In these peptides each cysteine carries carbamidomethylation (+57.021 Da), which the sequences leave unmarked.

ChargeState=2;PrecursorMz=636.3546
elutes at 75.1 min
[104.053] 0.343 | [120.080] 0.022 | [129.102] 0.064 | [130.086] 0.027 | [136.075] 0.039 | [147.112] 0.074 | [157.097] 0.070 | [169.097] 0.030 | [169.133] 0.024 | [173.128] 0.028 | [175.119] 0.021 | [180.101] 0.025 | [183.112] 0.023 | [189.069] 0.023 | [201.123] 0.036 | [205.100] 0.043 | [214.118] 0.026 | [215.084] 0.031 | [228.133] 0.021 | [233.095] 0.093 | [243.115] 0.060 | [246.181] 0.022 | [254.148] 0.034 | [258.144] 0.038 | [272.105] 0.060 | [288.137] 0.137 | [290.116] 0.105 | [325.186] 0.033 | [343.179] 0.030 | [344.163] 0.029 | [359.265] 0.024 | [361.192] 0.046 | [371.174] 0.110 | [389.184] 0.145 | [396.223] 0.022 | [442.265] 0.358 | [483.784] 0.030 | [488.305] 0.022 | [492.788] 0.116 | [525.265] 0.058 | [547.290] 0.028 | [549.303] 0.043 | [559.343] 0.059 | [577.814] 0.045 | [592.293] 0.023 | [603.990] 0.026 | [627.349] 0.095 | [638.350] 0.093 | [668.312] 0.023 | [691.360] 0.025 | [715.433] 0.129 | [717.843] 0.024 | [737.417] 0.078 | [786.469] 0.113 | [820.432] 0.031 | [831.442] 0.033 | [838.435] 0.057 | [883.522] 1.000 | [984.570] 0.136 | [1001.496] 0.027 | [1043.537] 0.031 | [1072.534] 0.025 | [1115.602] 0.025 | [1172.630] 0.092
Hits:
* VGMTPAGVAELVK (prob. 0.99)
Theoretical neutral mass: 1270.6955 Da; Precursor mass error: -0.7 ppm; Matched intensity: 80%; Residues whose order the peaks leave open: G7-V8
Labelled peaks: y1+ at 147.112, y2+ at 246.181, y3+ at 359.265, y4+ at 488.305, y5+ at 559.343, y7+ at 715.433, y8+ at 786.469, y9+ at 883.522, y9++ at 442.265, y10+ at 984.570, y10++ at 492.788, y11+ at 1115.602, y12+ at 1172.630, b2+ at 157.097, b3+ at 288.137, b4+ at 389.184, y1-NH3+ at 130.086, y10-H2O++ at 483.784, y11-H2O++ at 549.303, y12-H2O++ at 577.814, b4-H2O+ at 371.174, a2+ at 129.102, a4+ at 361.192, p-H2O++ at 627.349, internal PA at 169.097, internal GM at 189.069, internal MT-CO at 205.100, internal MT-H2O at 215.084, internal AGV at 228.133, internal MT at 233.095, internal GMT-H2O at 272.105, internal GMT at 290.116, internal PAGV at 325.186, internal PAGVA at 396.223, internal PAGVAE at 525.265, immonium M at 104.053

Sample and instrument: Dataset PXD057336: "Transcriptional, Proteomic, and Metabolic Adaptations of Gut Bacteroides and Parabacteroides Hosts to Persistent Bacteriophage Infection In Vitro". Protease used: trypsin. Fragmentation was carried out by HCD, with Orbitrap Exploris 480 as the instrument.